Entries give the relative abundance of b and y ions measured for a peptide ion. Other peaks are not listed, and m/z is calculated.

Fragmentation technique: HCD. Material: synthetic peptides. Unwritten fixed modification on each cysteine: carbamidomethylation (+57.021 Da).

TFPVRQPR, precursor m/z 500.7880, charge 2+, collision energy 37
175.119 = 82 (y1)
249.123 = 22 (b2)
272.172 = 20 (y2)
346.176 = 4 (b3)
376.730 = 100 (y6^2)
400.230 = 22 (y3)
450.264 = 27 (y7^2)
556.331 = 4 (y4)
601.346 = 15 (b5)
655.400 = 7 (y5)
729.404 = 5 (b6)
752.453 = 45 (y6)
826.457 = 4 (b7)

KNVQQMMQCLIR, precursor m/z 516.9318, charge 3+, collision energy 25
175.119 = 16 (y1)
235.640 = 4 (b4^2)
243.145 = 1 (b2)
281.163 = 6 (y4^2)
288.203 = 15 (y2)
299.669 = 23 (b5^2)
342.214 = 6 (b3)
345.192 = 9 (y5^2)
365.189 = 11 (b6^2)
401.287 = 18 (y3)
410.712 = 9 (y6^2)
430.710 = 6 (b7^2)
470.272 = 13 (b4)
476.232 = 4 (y7^2)
494.739 = 3 (b8^2)
540.262 = 3 (y8^2)
561.318 = 69 (y4)
574.754 = 5 (b9^2)
598.331 = 64 (b5)
604.291 = 2 (y9^2)
689.376 = 100 (y5)
710.846 = 7 (y11^2)
729.371 = 56 (b6)
820.417 = 49 (y6)
860.412 = 14 (b7)
951.457 = 10 (y7)
988.470 = 4 (b8)

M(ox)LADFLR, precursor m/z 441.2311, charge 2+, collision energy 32
175.119 = 29 (y1)
261.127 = 14 (b2)
288.203 = 16 (y2)
332.164 = 6 (b3)
435.271 = 54 (y3)
550.298 = 36 (y4)
621.336 = 100 (y5)
734.420 = 23 (y6)

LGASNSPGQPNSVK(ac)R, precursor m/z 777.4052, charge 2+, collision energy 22
175.119 = 9 (y1)
242.150 = 3 (b3)
345.224 = 10 (y2)
443.225 = 8 (b5)
444.293 = 2 (y3)
512.780 = 8 (y9^2)
530.257 = 23 (b6)
531.325 = 5 (y4)
556.296 = 3 (y10^2)
613.318 = 6 (y11^2)
656.834 = 14 (y12^2)
692.352 = 13 (y13^2)
720.863 = 8 (y14^2)
742.421 = 94 (y6)
812.390 = 37 (b9)
870.479 = 5 (y7)
927.501 = 3 (y8)
1024.553 = 100 (y9)
1111.585 = 25 (y10)
1209.586 = 2 (b13)
1225.628 = 6 (y11)
1312.660 = 2 (y12)
1379.691 = 6 (b14)

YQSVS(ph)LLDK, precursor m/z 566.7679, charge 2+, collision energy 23
147.113 = 7 (y1)
262.140 = 8 (y2)
292.129 = 77 (b2)
375.224 = 4 (y3)
379.161 = 6 (b3)
478.230 = 2 (b4)
485.236 = 9 (y8^2)
488.308 = 3 (y4)
655.306 = 9 (y5)
754.375 = 5 (y6)
841.407 = 100 (y7)
969.465 = 1 (y8)
986.423 = 2 (b8)

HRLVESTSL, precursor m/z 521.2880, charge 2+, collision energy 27
110.071 = 5 (Imm-H)
132.102 = 35 (y1)
219.134 = 100 (y2)
294.167 = 10 (b2)
318.185 = 6 (b5^2)
320.182 = 9 (y3)
361.701 = 17 (b6^2)
407.214 = 8 (y4)
412.225 = 64 (b7^2)
455.741 = 95 (b8^2)
506.320 = 36 (b4)
536.256 = 8 (y5)
635.362 = 47 (b5)
722.394 = 29 (b6)
823.442 = 85 (b7)
904.510 = 6 (y8)
910.474 = 41 (b8)

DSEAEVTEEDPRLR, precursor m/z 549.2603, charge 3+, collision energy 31
175.119 = 9 (y1)
203.066 = 17 (b2)
271.182 = 70 (y4^2)
328.696 = 2 (y5^2)
332.109 = 12 (b3)
393.217 = 5 (y6^2)
403.146 = 5 (b4)
457.738 = 7 (y7^2)
508.262 = 46 (y8^2)
532.189 = 3 (b5)
541.357 = 51 (y4)
557.796 = 53 (y9^2)
622.318 = 58 (y10^2)
657.836 = 100 (y11^2)
722.357 = 39 (y12^2)
765.873 = 2 (y13^2)
1015.517 = 2 (y8)

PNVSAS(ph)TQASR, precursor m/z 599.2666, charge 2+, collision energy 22
175.119 = 12 (y1)
212.103 = 85 (b2)
262.151 = 12 (y2)
311.171 = 100 (b3)
333.188 = 14 (y3)
398.203 = 23 (b4)
461.247 = 8 (y4)
469.241 = 14 (b5)
493.719 = 3 (y9^2)
562.294 = 18 (y5)
729.293 = 31 (y6)
800.330 = 16 (y7)
865.345 = 4 (b8)
887.362 = 95 (y8)
936.382 = 4 (b9)
986.430 = 49 (y9)
1100.473 = 12 (y10)

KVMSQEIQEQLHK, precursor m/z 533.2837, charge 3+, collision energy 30
147.113 = 14 (y1)
228.171 = 6 (b2)
263.161 = 2 (y4^2)
284.172 = 30 (y2)
287.655 = 2 (b5^2)
352.176 = 10 (b6^2)
359.211 = 14 (b3)
391.711 = 7 (y6^2)
397.256 = 11 (y3)
408.718 = 3 (b7^2)
446.243 = 6 (b4)
448.253 = 11 (y7^2)
512.775 = 3 (y8^2)
525.314 = 17 (y4)
537.268 = 3 (b9^2)
574.302 = 27 (b5)
576.804 = 5 (y9^2)
601.298 = 2 (b10^2)
620.320 = 20 (y10^2)
654.357 = 52 (y5)
685.840 = 40 (y11^2)
703.344 = 100 (b6)
726.369 = 6 (b12^2)
735.375 = 29 (y12^2)
782.416 = 81 (y6)
816.428 = 23 (b7)
895.500 = 24 (y7)
944.487 = 6 (b8)
1024.542 = 15 (y8)
1073.530 = 2 (b9)
1152.601 = 3 (y9)
1239.633 = 5 (y10)

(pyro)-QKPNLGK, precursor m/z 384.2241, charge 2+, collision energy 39
147.113 = 39 (y1)
204.134 = 100 (y2)
226.119 = 2 (b4^2)
240.134 = 62 (b2)
264.661 = 9 (y5^2)
317.218 = 76 (y3)
337.187 = 15 (b3)
431.261 = 43 (y4)
451.230 = 15 (b4)
528.314 = 62 (y5)
564.314 = 3 (b5)

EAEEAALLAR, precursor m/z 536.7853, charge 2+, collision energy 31
175.119 = 16 (y1)
201.087 = 30 (b2)
246.156 = 33 (y2)
307.703 = 2 (y6^2)
330.130 = 22 (b3)
359.240 = 53 (y3)
436.745 = 2 (y8^2)
459.172 = 4 (b4)
472.324 = 60 (y4)
530.209 = 2 (b5)
543.361 = 100 (y5)
601.246 = 1 (b6)
614.398 = 90 (y6)
743.441 = 56 (y7)
872.484 = 43 (y8)
943.521 = 6 (y9)